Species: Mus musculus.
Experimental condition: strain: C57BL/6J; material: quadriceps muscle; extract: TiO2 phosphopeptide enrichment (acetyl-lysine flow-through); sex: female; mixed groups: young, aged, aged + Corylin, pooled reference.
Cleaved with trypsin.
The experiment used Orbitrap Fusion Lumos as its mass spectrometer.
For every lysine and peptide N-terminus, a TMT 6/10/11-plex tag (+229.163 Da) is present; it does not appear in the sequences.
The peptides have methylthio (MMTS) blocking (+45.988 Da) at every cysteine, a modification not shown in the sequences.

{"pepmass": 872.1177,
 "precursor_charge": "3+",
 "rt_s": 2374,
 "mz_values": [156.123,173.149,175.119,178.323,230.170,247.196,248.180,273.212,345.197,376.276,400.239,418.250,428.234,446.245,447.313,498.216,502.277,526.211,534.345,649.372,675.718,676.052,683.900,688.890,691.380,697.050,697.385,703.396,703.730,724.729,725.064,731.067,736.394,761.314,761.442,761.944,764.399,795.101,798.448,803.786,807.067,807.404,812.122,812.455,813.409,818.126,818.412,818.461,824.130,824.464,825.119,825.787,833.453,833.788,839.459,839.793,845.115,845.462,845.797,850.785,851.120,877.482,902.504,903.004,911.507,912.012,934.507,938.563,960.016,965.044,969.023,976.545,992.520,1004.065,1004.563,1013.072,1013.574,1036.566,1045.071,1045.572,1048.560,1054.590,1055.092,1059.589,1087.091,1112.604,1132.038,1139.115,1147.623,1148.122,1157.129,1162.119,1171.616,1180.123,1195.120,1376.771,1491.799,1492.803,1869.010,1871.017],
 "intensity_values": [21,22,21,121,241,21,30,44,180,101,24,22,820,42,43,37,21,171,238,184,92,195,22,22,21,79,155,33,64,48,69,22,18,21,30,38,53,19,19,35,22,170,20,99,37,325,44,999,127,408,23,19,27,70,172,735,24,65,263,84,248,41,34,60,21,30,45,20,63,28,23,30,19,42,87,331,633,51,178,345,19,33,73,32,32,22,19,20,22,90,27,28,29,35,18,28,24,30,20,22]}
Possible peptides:
1. DT(+79.97)PPKREEM(+15.99)VLDDSAK: 99%
PTMs: phosphorylation on T2 and oxidation on M9
Elemental formula: C100[13C]12H188N24[15N]3O39PS
Theoretical neutral mass: 2613.3330 Da
Precursor mass error: -0.6 ppm
Intensity explained: 44%
Cleavages seen: 9 of 15
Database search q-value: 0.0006
Source protein: Sarcoplasmic/endoplasmic reticulum calcium ATPase 1 (Atp2a1, Q8R429)
Neutral mass: 2613.331 Da
Order not shown by the fragments: P3-M9
Peak annotations:
b2-H3PO4	428.234
y14-CH4SO(2+) isotope	1013.574
y14(2+) isotope	1045.572
y14-CH4SO(2+)	1013.072
precursor-CH4SO(3+) isotope	851.120
intact tag	230.170
y3	534.345
y4	649.372
b1	345.197
y14(2+)	1045.071
precursor-H3PO4(3+)	839.459
b2	526.211
y14(3+) isotope	697.385
y1	376.276
precursor-CH4SO(3+)	850.785
y14(3+)	697.050
y5	764.399
y14-NH3(2+)	1036.566
b12-H3PO4(2+)	934.507
y2	447.313
y6	877.482
a2	498.216
y8-CH4SO	1059.589
y7	976.545